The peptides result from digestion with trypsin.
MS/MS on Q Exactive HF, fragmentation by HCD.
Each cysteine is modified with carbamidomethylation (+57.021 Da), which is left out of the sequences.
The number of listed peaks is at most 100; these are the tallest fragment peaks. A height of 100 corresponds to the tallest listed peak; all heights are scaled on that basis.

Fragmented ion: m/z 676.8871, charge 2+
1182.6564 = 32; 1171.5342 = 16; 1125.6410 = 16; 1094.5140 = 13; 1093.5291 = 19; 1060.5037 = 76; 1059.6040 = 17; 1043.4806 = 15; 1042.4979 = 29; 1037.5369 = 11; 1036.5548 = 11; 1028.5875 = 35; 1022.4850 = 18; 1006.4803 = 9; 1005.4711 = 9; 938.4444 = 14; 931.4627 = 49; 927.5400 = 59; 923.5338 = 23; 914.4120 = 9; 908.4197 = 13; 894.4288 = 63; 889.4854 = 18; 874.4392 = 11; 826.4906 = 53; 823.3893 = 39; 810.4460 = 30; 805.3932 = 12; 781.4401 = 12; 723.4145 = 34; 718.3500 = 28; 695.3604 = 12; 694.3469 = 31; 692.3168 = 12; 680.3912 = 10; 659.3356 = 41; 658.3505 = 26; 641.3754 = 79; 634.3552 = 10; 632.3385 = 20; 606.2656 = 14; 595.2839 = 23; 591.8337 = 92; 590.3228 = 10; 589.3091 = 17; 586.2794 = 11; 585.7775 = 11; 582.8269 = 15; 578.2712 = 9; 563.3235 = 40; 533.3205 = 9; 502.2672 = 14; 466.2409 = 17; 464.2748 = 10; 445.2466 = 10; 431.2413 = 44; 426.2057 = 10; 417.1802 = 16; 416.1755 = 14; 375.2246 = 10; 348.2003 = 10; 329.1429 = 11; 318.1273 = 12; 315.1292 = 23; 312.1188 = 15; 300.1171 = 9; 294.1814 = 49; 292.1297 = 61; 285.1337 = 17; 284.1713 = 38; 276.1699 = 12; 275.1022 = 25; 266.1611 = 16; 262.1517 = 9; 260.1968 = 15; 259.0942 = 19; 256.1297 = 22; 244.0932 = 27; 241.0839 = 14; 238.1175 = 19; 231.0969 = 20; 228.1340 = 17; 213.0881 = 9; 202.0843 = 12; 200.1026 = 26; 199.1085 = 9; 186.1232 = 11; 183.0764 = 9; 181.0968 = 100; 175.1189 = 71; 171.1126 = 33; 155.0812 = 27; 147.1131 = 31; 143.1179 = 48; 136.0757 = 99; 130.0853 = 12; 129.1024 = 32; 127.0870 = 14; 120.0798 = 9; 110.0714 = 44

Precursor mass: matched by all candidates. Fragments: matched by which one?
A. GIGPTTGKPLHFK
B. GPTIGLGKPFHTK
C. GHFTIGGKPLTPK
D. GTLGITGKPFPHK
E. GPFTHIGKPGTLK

A, sequence GIGPTTGKPLHFK. Matching the b and y ions to the spectrum gives 14 for A, 5 for B, 1 for C, 3 for D and 3 for E.

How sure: confident
Fragment matches:
| m/z | ion |
|---|---|
| 591.83 | y11^2+ |
| 641.38 | y5 |
| 927.54 | y8 |
| 826.49 | y7 |
| 294.18 | y2 |
| 143.12 | a2 |
| 431.24 | y3 |
| 110.07 | Imm-H |
| 563.32 | y10^2+ |
| 1028.59 | y9 |
| 171.11 | b2 |
| 1182.66 | y11 |
| 129.10 | y1-H2O |
| 147.11 | y1 |
| 256.13 | int(GPT) |
| 238.12 | int(GPT-H2O) |
| 228.13 | b3 |
| 1125.64 | y10 |
| 582.83 | y11-H2O^2+ |
| 276.17 | y2-H2O |
| 130.09 | y1-NH3 |
| 348.20 | int(PLH) |
| 464.27 | y8^2+ |
| 120.08 | Imm-F |